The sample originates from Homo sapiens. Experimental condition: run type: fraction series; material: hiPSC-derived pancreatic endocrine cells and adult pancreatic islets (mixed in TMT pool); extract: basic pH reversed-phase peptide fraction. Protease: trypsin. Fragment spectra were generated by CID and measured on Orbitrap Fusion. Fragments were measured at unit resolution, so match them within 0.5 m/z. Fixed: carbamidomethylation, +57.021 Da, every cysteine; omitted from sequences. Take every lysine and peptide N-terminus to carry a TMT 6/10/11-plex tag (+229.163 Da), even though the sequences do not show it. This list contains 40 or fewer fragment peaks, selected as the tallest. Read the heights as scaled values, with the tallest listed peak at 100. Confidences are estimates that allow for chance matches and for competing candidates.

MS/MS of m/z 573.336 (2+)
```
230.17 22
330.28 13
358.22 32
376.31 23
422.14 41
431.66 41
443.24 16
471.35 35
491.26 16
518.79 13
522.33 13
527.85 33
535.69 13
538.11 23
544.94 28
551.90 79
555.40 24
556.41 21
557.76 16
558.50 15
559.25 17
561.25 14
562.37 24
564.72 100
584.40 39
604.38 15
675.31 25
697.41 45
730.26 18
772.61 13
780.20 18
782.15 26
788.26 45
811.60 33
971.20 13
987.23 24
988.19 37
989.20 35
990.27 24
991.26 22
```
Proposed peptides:
1. QLLLNCR (confidence 0.99)
Chemical formula: C46[13C]4H89N14[15N]O13S; Calculated monoisotopic mass: 1144.6590 Da; Explained intensity: 37%; Backbone bonds with an ion: 5 of 6; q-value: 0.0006; Precursor neutral mass: 1144.657 Da
Marked peaks:
  330.28 a1
  358.22 b1
  443.24 a2
  471.35 b2
  562.37 y4
  564.72 prec-H2O 2+
  584.40 b3
  675.31 y5
  697.41 b4
  788.26 y6
  811.60 b5